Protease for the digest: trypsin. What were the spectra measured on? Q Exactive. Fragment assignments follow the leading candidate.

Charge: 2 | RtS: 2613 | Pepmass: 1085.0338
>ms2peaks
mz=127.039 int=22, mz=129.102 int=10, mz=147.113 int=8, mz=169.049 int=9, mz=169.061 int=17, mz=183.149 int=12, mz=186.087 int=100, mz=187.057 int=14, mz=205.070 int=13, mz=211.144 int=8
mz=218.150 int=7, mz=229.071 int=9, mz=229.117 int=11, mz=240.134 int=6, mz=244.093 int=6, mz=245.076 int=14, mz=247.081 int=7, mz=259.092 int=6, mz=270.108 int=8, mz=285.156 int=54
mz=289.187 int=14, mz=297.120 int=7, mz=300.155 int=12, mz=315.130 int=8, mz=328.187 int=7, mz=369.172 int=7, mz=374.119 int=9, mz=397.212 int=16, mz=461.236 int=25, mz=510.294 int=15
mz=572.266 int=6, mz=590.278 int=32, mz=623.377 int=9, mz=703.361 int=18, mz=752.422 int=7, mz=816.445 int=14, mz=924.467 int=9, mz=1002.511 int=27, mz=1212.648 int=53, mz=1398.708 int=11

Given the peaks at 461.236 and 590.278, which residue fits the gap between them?
Observed difference: 129.042. Matching residue: glutamate (E). Residue mass: 129.043.

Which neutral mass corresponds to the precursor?
A neutral mass of 2168.053 Da follows from (m/z − 1.00728) × 2.

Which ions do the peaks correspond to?
129.102 = y1-H2O, 147.113 = y1, 169.061 = b2-NH3, 183.149 = int(PI-CO), 186.087 = b2, 211.144 = int(PI), 218.150 = y2, 229.117 = int(LD), 244.093 = int(GDA), 245.076 = int(DE), 259.092 = int(EE), 285.156 = b3, 289.187 = y3, 300.155 = int(IGE), 315.130 = int(GDAA), 328.187 = int(VLD), 374.119 = int(DEE), 461.236 = y5, 510.294 = int(PIGEL), 572.266 = y6-H2O, 590.278 = y6, 623.377 = int(PIGELI), 703.361 = y7, 816.445 = y8, 1002.511 = y10, 1212.648 = y12, 1398.708 = y14

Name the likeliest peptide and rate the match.
1. GQVLDEEGEPIGELIEGDAAK (0.99)